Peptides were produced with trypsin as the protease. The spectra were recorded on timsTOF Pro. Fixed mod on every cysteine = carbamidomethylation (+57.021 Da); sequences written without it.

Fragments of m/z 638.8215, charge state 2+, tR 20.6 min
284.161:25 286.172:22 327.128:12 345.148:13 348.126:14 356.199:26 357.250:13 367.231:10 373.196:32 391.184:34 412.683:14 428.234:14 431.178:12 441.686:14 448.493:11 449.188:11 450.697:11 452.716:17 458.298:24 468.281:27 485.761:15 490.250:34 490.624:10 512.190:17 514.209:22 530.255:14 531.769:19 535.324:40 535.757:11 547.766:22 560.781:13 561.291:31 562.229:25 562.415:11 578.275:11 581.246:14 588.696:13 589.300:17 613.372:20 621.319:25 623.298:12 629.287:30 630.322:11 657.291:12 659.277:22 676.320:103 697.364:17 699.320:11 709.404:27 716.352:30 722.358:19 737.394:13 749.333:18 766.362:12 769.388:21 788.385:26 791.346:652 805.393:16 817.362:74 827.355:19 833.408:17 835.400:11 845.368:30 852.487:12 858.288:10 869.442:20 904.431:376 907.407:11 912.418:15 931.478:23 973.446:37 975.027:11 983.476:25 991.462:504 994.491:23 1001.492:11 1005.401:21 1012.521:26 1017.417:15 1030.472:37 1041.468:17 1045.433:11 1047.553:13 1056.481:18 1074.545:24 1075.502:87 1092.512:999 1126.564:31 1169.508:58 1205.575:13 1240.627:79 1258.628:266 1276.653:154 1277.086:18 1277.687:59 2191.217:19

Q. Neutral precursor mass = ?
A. 1275.628 Da. Working: subtract the proton mass 1.00728 from the m/z, then multiply by 2.

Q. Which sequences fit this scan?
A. AITSLDDAVDEK (high)

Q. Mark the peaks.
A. 391.184 y3, 490.250 y4, 561.291 y5, 676.320 y6, 791.346 y7, 904.431 y8, 452.716 y8^2, 991.462 y9, 1092.512 y10, 716.352 b7, 1001.492 b10, 973.446 y9-18, 468.281 b5-18, 769.388 b8-18, 983.476 b10-18, 431.178 int. SLDD

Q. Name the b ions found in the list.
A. b7 and b10.

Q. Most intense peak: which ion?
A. What appears at m/z 1092.512 is y10, namely the last 10 residues (TSLDDAVDEK), charge 1+.

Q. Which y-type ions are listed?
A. y3, y4, y5, y6, y7, y8, y9 and y10.

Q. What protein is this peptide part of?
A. ATP-binding Cassette (ABC) Superfamily (AM587_10013167, A0A0W8BZQ2), residues 1243 to 1254 (other genes whose proteins hold it: 8).